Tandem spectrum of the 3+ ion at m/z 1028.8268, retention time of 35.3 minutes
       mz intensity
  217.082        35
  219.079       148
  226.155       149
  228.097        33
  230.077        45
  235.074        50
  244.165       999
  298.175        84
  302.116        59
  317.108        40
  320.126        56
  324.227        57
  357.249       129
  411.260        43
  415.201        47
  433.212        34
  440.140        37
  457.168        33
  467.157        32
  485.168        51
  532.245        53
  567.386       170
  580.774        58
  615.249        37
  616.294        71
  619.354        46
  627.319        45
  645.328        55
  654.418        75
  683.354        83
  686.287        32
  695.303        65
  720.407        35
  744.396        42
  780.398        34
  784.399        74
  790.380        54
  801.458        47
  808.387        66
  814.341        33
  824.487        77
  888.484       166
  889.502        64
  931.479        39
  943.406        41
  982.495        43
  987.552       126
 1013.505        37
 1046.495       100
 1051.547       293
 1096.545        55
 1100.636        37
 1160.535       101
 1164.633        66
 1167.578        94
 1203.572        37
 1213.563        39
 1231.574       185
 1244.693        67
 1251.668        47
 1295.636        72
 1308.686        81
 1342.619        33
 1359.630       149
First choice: M(+15.99)ATLLHTFDNAQSNDTGSIYSM(+15.99)SPIIPK (0.99)
Modified residues: oxidation on M1 and oxidation on M22; Formula: C133H210N34O46S2; Theoretical neutral mass: 3083.4580 Da; Error: +0.2 ppm; Explained intensity: 84%; Bonds covered: 19 of 27; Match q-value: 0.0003; From protein: DUB-associated factor 1 (DUF1, Q99247); Residues: 199-226; Taxon: Saccharomyces cerevisiae; Measured neutral mass: 3083.459 Da
Annotated peaks: 244.165 (y2), 357.249 (y3), 567.386 (y5), 654.418 (y6), 801.458 (y7), 888.484 (y8), 1051.547 (y9), 1164.633 (y10), 1251.668 (y11), 1308.686 (y12), 219.079 (b2), 320.126 (b3), 433.212 (b4), 683.354 (b6), 784.399 (b7), 1046.495 (b9), 1160.535 (b10), 580.774 (b10^2), 1231.574 (b11), 616.294 (b11^2), 1359.630 (b12), 226.155 (y2-H2O), 824.487 (y8-CH4SO), 987.552 (y9-CH4SO), 1100.636 (y10-CH4SO), 1244.693 (y12-CH4SO), 302.116 (b3-H2O), 415.201 (b4-H2O), 619.354 (b6-CH4SO), 720.407 (b7-CH4SO), 982.495 (b9-CH4SO), 1096.545 (b10-CH4SO), 1167.578 (b11-CH4SO), 1213.563 (b11-H2O), 1295.636 (b12-CH4SO), 1342.619 (b12-NH3), 217.082 (internal DT), 230.077 (internal DN), 235.074 (internal SM(+15.99)), 298.175 (internal SPI), 317.108 (internal SND), 324.227 (internal PII), 411.260 (internal SPII), 485.168 (internal YSM(+15.99)S)

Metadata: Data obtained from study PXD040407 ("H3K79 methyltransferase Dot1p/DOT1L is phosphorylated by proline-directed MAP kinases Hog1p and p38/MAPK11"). Sample species: Saccharomyces cerevisiae. The sample: material: purified Dot1p protein (gel band). The proteins were cleaved with trypsin. The spectra were recorded on Q Exactive HF.